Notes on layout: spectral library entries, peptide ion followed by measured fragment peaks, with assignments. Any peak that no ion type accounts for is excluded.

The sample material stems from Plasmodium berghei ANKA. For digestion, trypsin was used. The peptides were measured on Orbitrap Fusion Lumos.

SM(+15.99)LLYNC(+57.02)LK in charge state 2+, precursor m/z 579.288
130.087 240 y(1)-17
171.077 389 b(2)-64
235.075 999 b(2)
348.164 378 b(3)
534.273 461 y(4)
697.334 509 y(5)
810.421 889 y(6)
923.507 934 y(7)
Reliability: firm, 99%

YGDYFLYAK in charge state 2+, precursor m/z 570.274
129.103 124 y(1)-18
136.076 999 imm. Y
147.113 149 y(1)
221.093 194 b(2)
336.120 108 b(3)
381.215 116 y(3)
976.479 169 y(8)
Reliability: firm, 99%